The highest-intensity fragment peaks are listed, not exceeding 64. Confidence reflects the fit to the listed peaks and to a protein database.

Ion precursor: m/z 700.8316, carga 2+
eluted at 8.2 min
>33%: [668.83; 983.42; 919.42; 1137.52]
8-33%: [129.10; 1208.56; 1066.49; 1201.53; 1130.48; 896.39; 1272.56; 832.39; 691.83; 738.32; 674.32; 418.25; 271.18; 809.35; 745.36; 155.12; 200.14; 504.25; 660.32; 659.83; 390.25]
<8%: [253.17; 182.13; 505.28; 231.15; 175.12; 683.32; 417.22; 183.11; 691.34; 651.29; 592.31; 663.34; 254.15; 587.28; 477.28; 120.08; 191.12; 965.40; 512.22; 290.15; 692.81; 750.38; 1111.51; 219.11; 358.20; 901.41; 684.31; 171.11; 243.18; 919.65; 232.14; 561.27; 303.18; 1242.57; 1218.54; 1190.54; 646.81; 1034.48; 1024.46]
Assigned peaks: 175.12 [y1]; 232.14 [y2]; 303.18 [y3]; 417.22 [y5]; 504.25 [y6]; 651.29 [y7]; 738.32 [y8]; 809.35 [y9]; 896.39 [y10]; 983.42 [y11]; 1130.48 [y12]; 1201.53 [y13]; 1272.56 [y14]; 200.14 [b2]; 271.18 [b3]; 418.25 [b4]; 505.28 [b5]; 592.31 [b6]; 663.34 [b7]; 750.38 [b8]; 674.32 [y8-CH4SO]; 745.36 [y9-CH4SO]; 832.39 [y10-CH4SO]; 919.42 [y11-CH4SO]; 965.40 [y11-H2O]; 1066.49 [y12-CH4SO]; 1137.52 [y13-CH4SO]; 1208.56 [y14-CH4SO]; 182.13 [b2-H2O]; 183.11 [b2-NH3]; 253.17 [b3-H2O]; 254.15 [b3-NH3]; 243.18 [a3]; 390.25 [a4]; 477.28 [a5]; 668.83 [parent-CH4SO^2]; 691.83 [parent-H2O^2]; 191.12 [internal AF-CO]; 219.11 [internal AF]; 290.15 [internal AAF]; 120.08 [imm. F]
Matches:
* KAAFSSASM[+15.9949]SGGAGR (0.99)
Calculated mass: 1399.6514 Da
Error: -2.0 ppm
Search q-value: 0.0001
Order not fixed by the main ion series: none

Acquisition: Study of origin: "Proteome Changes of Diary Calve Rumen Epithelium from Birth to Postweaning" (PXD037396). Taxonomy: Bos taurus. Conditions of this sample: strain: Holstein; material: rumen epithelium. Proteins were subjected to digestion with trypsin. Instrument: Q Exactive HF; fragmentation: HCD.